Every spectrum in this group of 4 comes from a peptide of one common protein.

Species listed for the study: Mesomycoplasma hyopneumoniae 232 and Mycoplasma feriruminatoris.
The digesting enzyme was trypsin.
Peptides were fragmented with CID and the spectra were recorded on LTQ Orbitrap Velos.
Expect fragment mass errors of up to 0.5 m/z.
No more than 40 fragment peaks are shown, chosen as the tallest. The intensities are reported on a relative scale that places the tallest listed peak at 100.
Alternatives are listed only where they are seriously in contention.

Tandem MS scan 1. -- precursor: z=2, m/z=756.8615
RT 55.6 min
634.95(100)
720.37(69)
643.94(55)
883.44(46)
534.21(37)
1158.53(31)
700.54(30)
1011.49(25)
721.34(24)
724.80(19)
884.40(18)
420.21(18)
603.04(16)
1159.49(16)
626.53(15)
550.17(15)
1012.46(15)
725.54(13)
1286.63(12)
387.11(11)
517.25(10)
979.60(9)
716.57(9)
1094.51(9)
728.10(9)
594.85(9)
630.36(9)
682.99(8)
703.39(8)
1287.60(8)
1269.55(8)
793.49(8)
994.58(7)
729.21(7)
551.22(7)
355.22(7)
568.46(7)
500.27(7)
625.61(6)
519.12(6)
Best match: ILQM[+15.9949]QYWNGSEK (99%)
Matched peaks: y10-H2O++ 634.95; y6 720.37; y10++ 643.94; y7 883.44; y5 534.21; y9 1158.53; y11++ 700.54; y8 1011.49; y6 M+1 721.34; y7 M+1 884.40; y4 420.21; y9 M+1 1159.49; y8 M+1 1012.46; y10 1286.63; y5-NH3 517.25; b7 979.60; b5 630.36; y6-NH3 703.39; y10 M+1 1287.60; y10-NH3 1269.55; b6 793.49; y8-NH3 994.58; b3 355.22

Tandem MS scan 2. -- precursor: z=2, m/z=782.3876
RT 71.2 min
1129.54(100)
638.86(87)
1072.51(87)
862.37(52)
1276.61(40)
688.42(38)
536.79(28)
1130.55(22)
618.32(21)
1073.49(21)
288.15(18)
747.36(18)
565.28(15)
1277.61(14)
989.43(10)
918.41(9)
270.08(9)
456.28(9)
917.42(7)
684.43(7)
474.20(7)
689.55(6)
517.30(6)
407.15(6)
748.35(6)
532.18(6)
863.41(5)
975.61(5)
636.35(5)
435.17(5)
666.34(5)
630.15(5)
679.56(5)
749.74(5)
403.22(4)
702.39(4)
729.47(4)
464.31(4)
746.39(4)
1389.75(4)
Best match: STVFGPIDETNDIR (99%)
Matched peaks: y10 1129.54; y11++ 638.86; y9 1072.51; y7 862.37; y11 1276.61; y12++ 688.42; y9++ 536.79; y10 M+1 1130.55; y5 618.32; y9 M+1 1073.49; y2 or b3 288.15; y6 747.36; y10++ 565.28; y11 M+1 1277.61; a9 918.41; b3-H2O 270.08; b7-H2O 684.43; b5-H2O 474.20; y4 517.30; a4 407.15; y6 M+1 748.35; y7 M+1 863.41; y8 975.61; b4 435.17; y3 403.22; b7 702.39; y6-H2O 729.47; a5 464.31; b13 1389.75

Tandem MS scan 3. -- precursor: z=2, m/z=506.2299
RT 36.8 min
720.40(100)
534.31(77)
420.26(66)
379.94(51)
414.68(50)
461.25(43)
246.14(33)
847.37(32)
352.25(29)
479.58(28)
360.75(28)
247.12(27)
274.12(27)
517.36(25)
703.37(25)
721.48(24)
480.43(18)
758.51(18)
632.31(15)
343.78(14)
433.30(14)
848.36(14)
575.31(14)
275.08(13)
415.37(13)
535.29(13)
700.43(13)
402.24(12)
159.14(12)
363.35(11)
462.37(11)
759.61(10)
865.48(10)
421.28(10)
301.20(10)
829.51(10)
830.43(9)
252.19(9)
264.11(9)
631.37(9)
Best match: QYWNGSEK (99%)
Matched peaks: y6 720.40; y5 534.31; y4 420.26; b3-NH3 461.25; b7-H2O 847.37; y6++ 360.75; b2-H2O 274.12; y5-NH3 517.36; y6-NH3 703.37; y6 M+1 721.48; b5-NH3 632.31; b4-NH3 575.31; y5 M+1 535.29; y4-H2O 402.24; W immonium 159.14; y3 363.35; b3-NH3 M+1 462.37; b7 865.48; y4 M+1 421.28; a2 264.11; b5-H2O 631.37

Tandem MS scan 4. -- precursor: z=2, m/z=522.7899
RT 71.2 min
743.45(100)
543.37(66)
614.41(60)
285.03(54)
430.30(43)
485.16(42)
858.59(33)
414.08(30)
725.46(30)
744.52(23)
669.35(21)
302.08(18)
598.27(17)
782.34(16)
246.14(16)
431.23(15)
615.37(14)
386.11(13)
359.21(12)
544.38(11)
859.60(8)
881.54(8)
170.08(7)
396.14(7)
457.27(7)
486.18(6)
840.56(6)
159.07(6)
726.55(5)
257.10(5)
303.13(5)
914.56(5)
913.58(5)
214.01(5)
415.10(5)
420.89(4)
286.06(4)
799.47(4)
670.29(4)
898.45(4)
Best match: WDEALAIVK (99%)
Matched peaks: y7 743.45; y5 543.37; y6 614.41; y4 430.30; y8 858.59; y7-H2O 725.46; y7 M+1 744.52; b2 302.08; b5-NH3 598.27; b7-NH3 782.34; y2 246.14; y6 M+1 615.37; y3 359.21; y5 M+1 544.38; y8 M+1 859.60; y8-H2O 840.56; y7-H2O M+1 726.55; y8-H2O++ 420.89; b7 799.47; b8 898.45

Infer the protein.
Pyruvate dehydrogenase E1 component subunit alpha (pdhA, Q601D7, Mesomycoplasma hyopneumoniae).

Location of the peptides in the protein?
STVFGPIDETNDIR (32-45), ILQMQYWNGSEK (121-132), QYWNGSEK (125-132), WDEALAIVK (322-330).

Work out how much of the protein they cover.
The covered part amounts to 35 of 374 residues (9%).